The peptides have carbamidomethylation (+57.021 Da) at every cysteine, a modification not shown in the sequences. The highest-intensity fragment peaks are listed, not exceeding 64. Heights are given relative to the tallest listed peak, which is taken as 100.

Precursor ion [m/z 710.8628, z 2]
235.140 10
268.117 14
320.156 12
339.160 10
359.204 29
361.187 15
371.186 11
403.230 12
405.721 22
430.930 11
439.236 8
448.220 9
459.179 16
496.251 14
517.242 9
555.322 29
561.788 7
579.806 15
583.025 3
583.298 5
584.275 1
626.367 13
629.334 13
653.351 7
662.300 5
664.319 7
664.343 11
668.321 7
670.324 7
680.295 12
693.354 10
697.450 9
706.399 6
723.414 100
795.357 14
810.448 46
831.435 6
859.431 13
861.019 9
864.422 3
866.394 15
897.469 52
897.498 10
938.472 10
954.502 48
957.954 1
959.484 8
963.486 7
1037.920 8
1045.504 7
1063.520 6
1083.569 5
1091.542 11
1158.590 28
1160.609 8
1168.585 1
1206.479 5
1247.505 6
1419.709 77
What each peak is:
y3	359.204
y5	555.322
y6	626.367
y7	723.414
y8	810.448
y8++	405.721
y9	897.469
y10	954.502
y12	1158.590
y12++	579.806
y13++	629.334
b3	320.156
b8	795.357
b9	866.394
y7-NH3	706.399
y11-H2O	1083.569
b7-H2O	680.295
a2	235.140
VGFG internal	361.187
Match: YVGFGSSPAPVPSR
Confidence: 0.99
Modifications: none | Elemental formula: C65H97N17O19 | Calculated monoisotopic mass: 1419.7147 Da | Matched intensity: 55% | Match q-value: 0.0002 | Observed mass: 1419.711 Da | Residues whose order the peaks leave open: P10-V11, P12-R14

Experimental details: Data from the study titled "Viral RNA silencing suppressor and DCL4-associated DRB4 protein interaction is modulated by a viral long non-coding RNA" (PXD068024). The sample was sourced from Nicotiana benthamiana. Conditions of this sample: material: leaf; treatment: TurboID-EYFP-p14 (bait); extract: streptavidin enrichment of biotinylated proteins; dose: 200 µM biotin; time: 40 h post-infiltration plus 6 h biotin; method: timsTOF Pro 2, DDA. Proteins were cut into peptides with trypsin.